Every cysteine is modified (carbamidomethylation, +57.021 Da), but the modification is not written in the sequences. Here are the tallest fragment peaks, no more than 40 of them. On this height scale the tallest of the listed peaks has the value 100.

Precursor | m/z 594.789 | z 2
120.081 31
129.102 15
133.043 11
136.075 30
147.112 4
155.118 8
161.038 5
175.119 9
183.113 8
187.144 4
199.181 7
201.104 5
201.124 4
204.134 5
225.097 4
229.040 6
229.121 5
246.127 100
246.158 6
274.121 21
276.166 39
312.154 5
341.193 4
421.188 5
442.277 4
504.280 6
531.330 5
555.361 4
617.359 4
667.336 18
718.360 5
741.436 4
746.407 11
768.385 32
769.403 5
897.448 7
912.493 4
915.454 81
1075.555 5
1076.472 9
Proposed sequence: CIFTYLDTR
Match confidence: near certain
Modified residues: only the fixed ones
Elemental formula: C53H81N13O16S
Protein match: F-box only protein 41 (FBXO41, Q8TF61)
Observed mass: 1187.563 Da
Cleavage: one end was not made by the enzyme
Stretches of unproven order: C1-I2, L6-D7
Peaks accounted for: 175.12: y1, 276.17: y2, 504.28: y4, 667.34: y5, 768.39: y6, 915.45: y7, 274.12: b2, 421.19: b3, 897.45: y7-H2O, 133.04: a1, 246.13: a2, 120.08: imm. F, 136.08: imm. Y

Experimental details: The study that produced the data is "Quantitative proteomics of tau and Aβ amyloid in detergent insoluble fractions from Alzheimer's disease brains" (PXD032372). This sample is of Homo sapiens origin. Sample details: material: frontal cortex; clinical group: Alzheimer's disease. The sample was digested using trypsin. MS/MS on Orbitrap Eclipse, fragmentation by HCD.